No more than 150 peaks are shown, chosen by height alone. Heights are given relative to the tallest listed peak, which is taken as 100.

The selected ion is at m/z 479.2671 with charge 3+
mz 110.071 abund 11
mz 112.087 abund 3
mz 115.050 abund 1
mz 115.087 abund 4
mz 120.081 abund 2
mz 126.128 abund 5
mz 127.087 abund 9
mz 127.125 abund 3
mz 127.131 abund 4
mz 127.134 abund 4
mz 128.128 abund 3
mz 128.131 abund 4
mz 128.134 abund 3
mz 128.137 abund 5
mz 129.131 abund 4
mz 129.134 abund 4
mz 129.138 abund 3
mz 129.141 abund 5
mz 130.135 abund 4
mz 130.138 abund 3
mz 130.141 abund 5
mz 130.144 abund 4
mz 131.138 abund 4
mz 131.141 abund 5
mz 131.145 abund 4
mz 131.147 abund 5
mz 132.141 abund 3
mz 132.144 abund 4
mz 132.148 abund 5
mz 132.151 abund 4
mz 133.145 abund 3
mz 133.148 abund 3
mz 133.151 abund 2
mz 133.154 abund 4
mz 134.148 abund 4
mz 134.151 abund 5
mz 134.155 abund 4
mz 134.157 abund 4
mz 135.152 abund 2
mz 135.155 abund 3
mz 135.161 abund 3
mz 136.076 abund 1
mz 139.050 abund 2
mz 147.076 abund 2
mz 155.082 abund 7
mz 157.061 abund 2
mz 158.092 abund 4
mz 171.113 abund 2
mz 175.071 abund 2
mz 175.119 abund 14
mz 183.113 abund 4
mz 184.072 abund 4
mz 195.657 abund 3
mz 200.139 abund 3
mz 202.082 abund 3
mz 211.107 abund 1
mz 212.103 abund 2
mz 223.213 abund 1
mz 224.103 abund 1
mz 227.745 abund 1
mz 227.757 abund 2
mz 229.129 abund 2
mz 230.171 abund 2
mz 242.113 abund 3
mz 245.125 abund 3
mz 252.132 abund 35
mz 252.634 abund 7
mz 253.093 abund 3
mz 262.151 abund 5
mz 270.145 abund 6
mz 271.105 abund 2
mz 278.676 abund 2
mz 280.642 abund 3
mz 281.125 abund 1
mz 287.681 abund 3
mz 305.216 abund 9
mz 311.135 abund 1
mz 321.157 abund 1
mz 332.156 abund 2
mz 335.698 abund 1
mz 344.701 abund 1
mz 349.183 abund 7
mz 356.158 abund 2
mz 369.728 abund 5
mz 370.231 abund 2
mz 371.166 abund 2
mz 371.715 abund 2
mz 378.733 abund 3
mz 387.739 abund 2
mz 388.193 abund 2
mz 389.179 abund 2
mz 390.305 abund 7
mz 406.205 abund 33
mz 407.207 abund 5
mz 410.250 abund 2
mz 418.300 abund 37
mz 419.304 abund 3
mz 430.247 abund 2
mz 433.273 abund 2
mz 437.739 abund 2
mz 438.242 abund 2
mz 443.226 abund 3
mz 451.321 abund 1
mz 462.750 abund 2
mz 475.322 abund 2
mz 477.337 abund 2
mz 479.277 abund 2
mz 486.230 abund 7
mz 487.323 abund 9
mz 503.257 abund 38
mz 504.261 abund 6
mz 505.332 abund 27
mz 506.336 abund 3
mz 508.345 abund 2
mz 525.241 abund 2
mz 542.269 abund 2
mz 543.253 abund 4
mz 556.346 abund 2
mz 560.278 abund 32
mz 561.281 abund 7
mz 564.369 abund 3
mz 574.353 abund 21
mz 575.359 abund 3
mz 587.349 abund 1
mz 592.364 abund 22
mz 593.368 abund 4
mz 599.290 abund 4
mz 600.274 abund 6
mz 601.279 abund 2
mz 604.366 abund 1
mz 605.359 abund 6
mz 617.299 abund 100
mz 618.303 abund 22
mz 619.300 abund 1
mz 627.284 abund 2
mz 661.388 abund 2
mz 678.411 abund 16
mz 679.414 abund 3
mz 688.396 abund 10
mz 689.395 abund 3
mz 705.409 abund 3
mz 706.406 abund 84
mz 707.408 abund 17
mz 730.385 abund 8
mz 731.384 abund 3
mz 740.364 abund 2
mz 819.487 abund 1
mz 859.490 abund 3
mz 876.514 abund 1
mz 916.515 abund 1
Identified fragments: 175.119 -> y1 +R, 262.151 -> y2 +S, 349.183 -> y3 +S, 406.205 -> y4 +G, 503.257 -> y5 +P, 252.132 -> y5++, 560.278 -> y6 +G, 280.642 -> y6++, 617.299 -> y7 +G, 730.385 -> y8 +L, 418.300 -> b1 +[TMTpro]-L, 505.332 -> b2 +S, 592.364 -> b3 +S, 706.406 -> b4 +N, 819.487 -> b5 +L, 876.514 -> b6 +G, 158.092 -> y1-NH3, 245.125 -> y2-NH3, 332.156 -> y3-NH3, 388.193 -> y4-H2O, 389.179 -> y4-NH3, 486.230 -> y5-NH3, 542.269 -> y6-H2O, 543.253 -> y6-NH3, 599.290 -> y7-H2O, 600.274 -> y7-NH3, 487.323 -> b2-H2O, 574.353 -> b3-H2O, 688.396 -> b4-H2O, 859.490 -> b6-NH3, 916.515 -> b7-NH3, 390.305 -> a1, 477.337 -> a2, 564.369 -> a3, 678.411 -> a4, 115.050 -> int GG, 127.087 -> int GP-CO, 147.076 -> int SS-CO, 155.082 -> int GP, 157.061 -> int SS-H2O, 171.113 -> int LG, 175.071 -> int SS, 184.072 -> int SN-H2O, 202.082 -> int SN, 212.103 -> int GGP, 224.103 -> int PGS-H2O, 242.113 -> int PGS, 112.087 -> imm(R-NH3), 305.216 -> tag ion, 126.128 -> reporter, 127.125 -> reporter, 127.131 -> reporter, 127.134 -> reporter, 128.128 -> reporter, 128.131 -> reporter, 128.134 -> reporter, 128.137 -> reporter, 129.131 -> reporter, 129.134 -> reporter, 129.138 -> reporter, 129.141 -> reporter, 130.135 -> reporter, 130.138 -> reporter, 130.141 -> reporter, 130.144 -> reporter, 131.138 -> reporter, 131.141 -> reporter, 131.145 -> reporter, 131.147 -> reporter, 132.141 -> reporter, 132.144 -> reporter, 132.148 -> reporter, 132.151 -> reporter, 133.145 -> reporter, 133.148 -> reporter, 133.151 -> reporter, 133.154 -> reporter, 134.148 -> reporter, 134.151 -> reporter, 134.155 -> reporter, 134.157 -> reporter, 135.152 -> reporter, 135.155 -> reporter, 135.161 -> reporter, 252.634 -> y5++ M+1, 407.207 -> y4 M+1, 419.304 -> b1 M+1, 504.261 -> y5 M+1, 506.336 -> b2 M+1, 561.281 -> y6 M+1, 575.359 -> b3-H2O M+1, 593.368 -> b3 M+1, 601.279 -> y7-NH3 M+1, 618.303 -> y7 M+1, 679.414 -> a4 M+1, 689.395 -> b4-H2O M+1, 707.408 -> b4 M+1, 731.384 -> y8 M+1
Sequences that fit:
1. [TMTpro]-LSSNLGGPGSSR [confident, 99%]
Share of listed intensity explained: 87%
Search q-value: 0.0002
Protein match: Protein PRRC2A (PRRC2A, P48634)
Position in protein: 2064-2075
Species: Homo sapiens

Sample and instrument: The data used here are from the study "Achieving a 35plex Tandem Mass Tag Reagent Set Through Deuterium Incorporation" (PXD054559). Sampled organism(s): Homo sapiens. Sample details: material: cells. Digestion enzyme: trypsin. Precursor fragmentation: HCD.